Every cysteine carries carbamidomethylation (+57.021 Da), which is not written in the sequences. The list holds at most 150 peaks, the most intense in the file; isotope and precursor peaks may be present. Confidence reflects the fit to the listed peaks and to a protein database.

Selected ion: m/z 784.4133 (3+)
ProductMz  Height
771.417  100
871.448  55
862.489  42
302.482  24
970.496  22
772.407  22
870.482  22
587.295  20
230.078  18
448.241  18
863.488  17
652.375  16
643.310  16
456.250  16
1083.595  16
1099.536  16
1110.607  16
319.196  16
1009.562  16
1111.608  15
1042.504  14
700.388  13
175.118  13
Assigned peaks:
ion	m/z
y3 +TAK	319.20
y4 +E	448.24
y8	862.49
y9 +F	1009.56
y10 +T	1110.61
b5	587.30
b6 +L	700.39
b7 +A	771.42
b8 +V	870.48
b10 +ND	1099.54
internal-ND	230.08
y8 isotope	863.49
y10 isotope	1111.61
Leading candidate: RMLADLAVNDAATFTTLVETAK
Certainty: probable, 90%
Modified residues: none
Molecular formula: C102H171N27O34S
Precursor error: -0.9 ppm
Matched intensity: 61%
Protein match: Large ribosomal subunit protein bL20 (rplT, A0A4Y4B6B8)
Position in protein: 93-114
Neutral mass: 2350.218 Da

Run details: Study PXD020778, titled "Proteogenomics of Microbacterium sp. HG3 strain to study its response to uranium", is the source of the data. The analysed material came from Microbacterium sp. The sample: strain: HG3. The protein sample was treated with trypsin for digestion. Instrument for these spectra: Q Exactive HF.